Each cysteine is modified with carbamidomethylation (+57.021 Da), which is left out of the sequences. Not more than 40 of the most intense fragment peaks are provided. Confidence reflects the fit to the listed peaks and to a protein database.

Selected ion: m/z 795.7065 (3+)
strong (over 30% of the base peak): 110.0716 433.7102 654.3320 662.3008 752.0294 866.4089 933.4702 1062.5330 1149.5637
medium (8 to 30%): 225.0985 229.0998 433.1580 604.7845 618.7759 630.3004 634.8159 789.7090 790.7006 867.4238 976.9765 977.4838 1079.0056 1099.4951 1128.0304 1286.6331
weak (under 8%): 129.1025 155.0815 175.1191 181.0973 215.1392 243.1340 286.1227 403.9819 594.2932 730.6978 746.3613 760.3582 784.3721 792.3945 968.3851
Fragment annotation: 110.07 (imm(H)), 155.08 (internal-PG), 175.12 (y1), 225.10 (internal-HS), 229.10 (b2), 286.12 (b3), 433.16 (b4), 433.71 (y8^2+), 618.78 (b12^2+), 634.82 (y12-H2O^2+), 654.33 (y6), 662.30 (b13^2+), 752.03 (y22^3+), 760.36 (b15^2+), 789.71 (precursor-H2O^3+), 792.39 (y15^2+), 866.41 (y8), 933.47 (y18^2+), 968.39 (b10-H2O), 976.98 (y19^2+), 977.48 (y19^2+ M+1), 1062.53 (y10), 1079.01 (y21^2+), 1099.50 (b11), 1149.56 (y11), 1286.63 (y12)
Best candidate: MPGM[Oxidation]SPANPSLHSPVPDASHSPR, probability 0.98
Modifications: oxidation on M4; Formula: C100H157N31O33S2; Precursor error: -1.0 ppm; Cleavages seen: 12 of 22; Source protein: Mediator of RNA polymerase II transcription subunit 14 (MED14, O60244); Residues the ladder does not order: P6-N8, P9-L11, P14-V15, P16-D17, A18-P22

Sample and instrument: This one is from Homo sapiens. The proteins had been digested by trypsin. The spectra were recorded with HCD fragmentation.